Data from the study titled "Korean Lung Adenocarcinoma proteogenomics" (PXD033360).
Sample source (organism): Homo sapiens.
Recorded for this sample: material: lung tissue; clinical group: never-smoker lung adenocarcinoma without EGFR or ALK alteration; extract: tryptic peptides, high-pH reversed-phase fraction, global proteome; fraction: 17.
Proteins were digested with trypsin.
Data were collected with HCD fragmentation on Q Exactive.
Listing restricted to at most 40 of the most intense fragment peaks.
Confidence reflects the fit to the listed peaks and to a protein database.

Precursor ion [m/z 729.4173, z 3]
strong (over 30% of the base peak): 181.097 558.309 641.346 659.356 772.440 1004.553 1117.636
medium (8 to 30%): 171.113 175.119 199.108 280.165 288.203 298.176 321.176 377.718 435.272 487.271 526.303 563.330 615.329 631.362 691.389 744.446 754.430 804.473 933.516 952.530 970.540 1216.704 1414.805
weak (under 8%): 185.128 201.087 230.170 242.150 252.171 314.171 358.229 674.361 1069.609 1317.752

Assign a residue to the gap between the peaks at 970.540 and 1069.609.
They sit 99.069 apart, and that matches valine (V) (residue mass 99.068).

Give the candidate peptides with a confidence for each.
1. [TMT6plex]-GAEATLPTVIAELQQFLR (prob. 99%)

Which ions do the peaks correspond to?
175.119 is y1 +R; 288.203 is y2 +L; 435.272 is y3 +F; 563.330 is y4 +Q; 691.389 is y5 +Q; 804.473 is y6 +L; 933.516 is y7 +E; 1004.553 is y8 +A; 1117.636 is y9 +I; 1216.704 is y10 +V; 1317.752 is y11 +T; 1414.805 is y12 +P; 358.229 is b2 +[TMT6plex]-GA; 487.271 is b3 +E; 558.309 is b4 +A; 659.356 is b5 +T; 772.440 is b6 +L; 970.540 is b8 +PT; 1069.609 is b9 +V; 674.361 is y5-NH3; 641.346 is b5-H2O; 754.430 is b6-H2O; 952.530 is b8-H2O; 631.362 is a5; 744.446 is a6; 171.113 is PT-CO internal; 181.097 is PT-H2O internal; 185.128 is IA internal; 199.108 is PT internal; 201.087 is AE internal; 242.150 is LQ internal; 280.165 is PTV-H2O internal; 298.176 is PTV internal; 314.171 is IAE internal; 230.170 is intact tag

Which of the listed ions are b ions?
b2, b3, b4, b5, b6, b8 and b9.

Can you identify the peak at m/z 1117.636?
For m/z 1117.636, the assignment is y9: the last 9 residues (IAELQQFLR), charge 1+.

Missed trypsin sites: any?
Zero missed sites.

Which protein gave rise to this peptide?
GPI ethanolamine phosphate transferase 3, catalytic subunit (PIGO, Q8TEQ8), residues 416 to 433.